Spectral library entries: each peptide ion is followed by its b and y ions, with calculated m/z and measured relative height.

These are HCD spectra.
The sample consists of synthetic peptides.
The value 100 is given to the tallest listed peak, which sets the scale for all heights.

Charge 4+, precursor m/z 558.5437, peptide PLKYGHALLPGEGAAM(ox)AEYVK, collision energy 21
[147.1128, 14] y1
[378.6835, 14] y6^2
[409.2445, 7] y3
[414.2020, 50] y7^2
[426.2398, 14] b12^3
[445.2469, 21] b13^3
[449.7206, 14] y8^2
[468.9260, 21] b14^3
[478.2313, 14] y9^2
[492.6050, 14] b15^3
[497.2976, 29] b9^2
[538.2871, 21] y4
[541.6168, 14] b16^3
[574.3348, 21] b11^2
[609.3243, 50] y5
[638.8561, 21] b12^2
[667.3668, 100] b13^2
[702.8853, 86] b14^2
[738.4039, 43] b15^2
[756.3597, 57] y6
[811.9216, 7] b16^2
[827.3968, 43] y7
[955.4553, 7] y9
[993.5880, 7] b9

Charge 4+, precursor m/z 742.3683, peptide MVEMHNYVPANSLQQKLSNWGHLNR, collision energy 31
[175.1190, 10] y1
[231.1162, 9] b2
[270.1561, 3] y4^2
[289.1619, 5] y2
[298.6668, 2] y5^2
[360.1588, 5] b3
[371.6542, 5] b6^2
[391.7065, 3] y6^2
[402.2459, 8] y3
[453.1859, 6] b7^2
[492.2439, 2] y8^2
[502.7201, 3] b8^2
[539.3049, 9] y4
[596.3263, 18] y5
[612.8334, 6] y10^2
[628.2582, 5] b5
[655.0134, 17] y17^3
[676.8627, 4] y11^2
[688.0362, 2] y18^3
[740.8920, 5] y12^2
[742.3906, 100] y19^3
[782.4056, 9] y6
[797.4341, 7] y13^2
[826.0912, 2] y21^3
[840.9501, 10] y14^2
[896.4485, 7] y7
[897.9716, 14] y15^2
[905.3644, 29] b7
[931.4514, 3] b24^3
[933.4901, 8] y16^2
[982.0165, 44] y17^2
[983.4806, 20] y8
[992.4926, 2] b17^2
[1004.4329, 27] b8
[1096.5647, 11] y9
[1172.5227, 3] b10
[1224.6597, 4] y10
[1339.6520, 2] b23^2
[1480.7767, 2] y12

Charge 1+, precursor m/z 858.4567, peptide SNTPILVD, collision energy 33
[202.0822, 13] b2
[233.1132, 3] y2
[303.1299, 33] b3
[346.1973, 11] y3
[400.1827, 8] b4
[513.2667, 36] b5
[556.3341, 100] y5
[626.3508, 45] b6
[657.3818, 12] y6
[725.4192, 38] b7

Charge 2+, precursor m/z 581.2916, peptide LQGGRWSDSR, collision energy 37
[175.1190, 9] y1
[242.1499, 6] b2
[262.1510, 100] y2
[299.1714, 1] b3
[377.1779, 2] y3
[464.2100, 3] y4
[512.2939, 4] b5
[524.7496, 2] y9^2
[650.2892, 6] y5
[900.4323, 55] b8

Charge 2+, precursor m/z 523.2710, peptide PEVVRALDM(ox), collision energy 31
[166.0532, 25] y1
[227.1026, 99] b2
[281.0802, 28] y2
[326.1711, 26] b3
[326.6925, 3] b6^2
[383.2345, 5] b7^2
[394.1642, 3] y3
[425.2395, 4] b4
[440.7480, 33] b8^2
[465.2014, 2] y4
[581.3406, 7] b5
[621.3025, 19] y5
[652.3777, 7] b6
[720.3709, 44] y6
[765.4617, 27] b7
[819.4393, 100] y7
[880.4887, 24] b8
[948.4819, 56] y8

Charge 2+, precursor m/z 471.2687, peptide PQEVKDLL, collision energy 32
[132.1019, 44] y1
[226.1186, 100] b2
[245.1860, 24] y2
[349.1794, 70] b6^2
[355.1612, 69] b3
[405.7214, 50] b7^2
[454.2296, 77] b4
[488.3079, 54] y4
[587.3763, 24] y5
[697.3515, 55] b6
[716.4189, 28] y6
[810.4356, 21] b7
[844.4775, 21] y7

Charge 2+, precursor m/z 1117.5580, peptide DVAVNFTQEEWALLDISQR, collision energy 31
[175.1190, 31] y1
[215.1026, 64] b2
[286.1397, 100] b3
[390.2096, 67] y3
[503.2936, 67] y4
[618.3206, 86] y5
[646.3195, 9] b6
[731.4046, 45] y6
[844.4887, 45] y7
[915.5258, 59] y8
[1004.4683, 28] b9
[1101.6051, 53] y9
[1230.6477, 36] y10
[1359.6903, 33] y11
[1487.7489, 16] y12
[1588.7965, 48] y13
[1849.9080, 17] y15